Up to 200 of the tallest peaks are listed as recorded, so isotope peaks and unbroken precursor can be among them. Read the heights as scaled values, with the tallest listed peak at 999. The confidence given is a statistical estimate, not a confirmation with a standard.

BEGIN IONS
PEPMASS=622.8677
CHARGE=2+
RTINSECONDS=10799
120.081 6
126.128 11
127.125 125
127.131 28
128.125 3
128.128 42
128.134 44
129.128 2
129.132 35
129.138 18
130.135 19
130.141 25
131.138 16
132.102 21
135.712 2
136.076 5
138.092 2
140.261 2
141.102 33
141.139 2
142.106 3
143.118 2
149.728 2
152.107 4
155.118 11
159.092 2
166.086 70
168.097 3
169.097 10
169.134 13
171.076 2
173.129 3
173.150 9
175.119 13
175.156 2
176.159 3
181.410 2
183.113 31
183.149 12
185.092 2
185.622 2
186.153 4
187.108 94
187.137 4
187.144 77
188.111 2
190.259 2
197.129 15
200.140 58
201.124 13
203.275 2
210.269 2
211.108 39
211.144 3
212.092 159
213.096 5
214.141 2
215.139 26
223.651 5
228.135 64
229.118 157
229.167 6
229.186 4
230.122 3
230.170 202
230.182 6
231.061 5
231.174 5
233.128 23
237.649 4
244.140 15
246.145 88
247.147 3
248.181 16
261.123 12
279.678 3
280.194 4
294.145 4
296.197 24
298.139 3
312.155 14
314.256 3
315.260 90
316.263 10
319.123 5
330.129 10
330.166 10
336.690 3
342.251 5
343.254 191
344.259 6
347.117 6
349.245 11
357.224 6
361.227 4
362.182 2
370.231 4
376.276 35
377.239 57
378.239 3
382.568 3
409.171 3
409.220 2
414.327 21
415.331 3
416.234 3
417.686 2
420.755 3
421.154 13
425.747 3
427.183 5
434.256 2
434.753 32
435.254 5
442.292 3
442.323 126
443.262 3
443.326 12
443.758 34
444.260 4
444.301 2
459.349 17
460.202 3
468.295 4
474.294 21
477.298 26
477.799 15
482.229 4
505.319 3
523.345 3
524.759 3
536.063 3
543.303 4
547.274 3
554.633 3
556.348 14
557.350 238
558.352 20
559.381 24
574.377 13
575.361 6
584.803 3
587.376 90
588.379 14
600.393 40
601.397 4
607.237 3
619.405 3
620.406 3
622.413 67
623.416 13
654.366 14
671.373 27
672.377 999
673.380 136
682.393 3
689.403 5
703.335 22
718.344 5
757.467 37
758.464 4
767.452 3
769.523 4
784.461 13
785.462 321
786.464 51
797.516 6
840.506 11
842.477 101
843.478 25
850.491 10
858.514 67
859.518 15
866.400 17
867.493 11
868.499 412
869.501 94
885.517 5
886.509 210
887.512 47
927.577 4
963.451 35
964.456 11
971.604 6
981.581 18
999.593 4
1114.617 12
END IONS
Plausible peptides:
1) (tmt)-IVDDLTINL	firm
Elemental formula: C53[13C]4H98N11[15N]O18
Precursor error: -1.5 ppm
Intensity explained: 70%
Cleavages seen: 8 of 8
Organism: Homo sapiens
Precursor neutral mass: 1243.721 Da
Peak identities: 672.377 (b4) | 868.499 (b6-H2O) | 785.462 (b5) | 557.350 (b3) | 886.509 (b6) | 230.170 (whole tag) | 343.254 (b1) | 229.118 (y2-NH3) | 673.380 (b4 iso1) | 442.323 (b2) | 127.125 (reporter) | 869.501 (b6-H2O iso1) | 315.260 (a1) | 246.145 (y2) | 187.144 (internal LT-CO) | 858.514 (a6) | 228.135 (y2-H2O) | 786.464 (b5 iso1) | 887.512 (b6 iso1) | 128.134 (reporter) | 128.128 (reporter) | 757.467 (a5) | 129.132 (reporter) | 127.131 (reporter) | 215.139 (internal LT) | 130.141 (reporter) | 132.102 (y1) | 414.327 (a2) | 558.352 (b3 iso1) | 130.135 (reporter) | 981.581 (b7-H2O) | 129.138 (reporter) | 131.138 (reporter) | 859.518 (a6 iso1) | 197.129 (internal LT-H2O) | 312.155 (internal DLT-H2O) | 654.366 (b4-H2O) | 443.326 (b2 iso1) | 126.128 (reporter) | 330.129 (internal VDD) | 316.263 (a1 iso1) | 330.166 (internal DLT) | 344.259 (b1 iso1) | 971.604 (a7) | 231.061 (internal DD) | 231.174 (whole tag iso1) | 999.593 (b7) | 758.464 (a5 iso1) | 230.122 (y2-NH3 iso1) | 767.452 (b5-H2O) | 247.147 (y2 iso1) | 415.331 (a2 iso1) | 128.125 (reporter) | 129.128 (reporter)

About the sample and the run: Sample source (organism): Homo sapiens. Recorded for this sample: material: lung tissue; clinical group: never-smoker lung adenocarcinoma without EGFR or ALK alteration; extract: tryptic peptides, high-pH reversed-phase fraction, global proteome; fraction: 13. The protease used was trypsin. Instrument used: Q Exactive. Fragmentation used: HCD.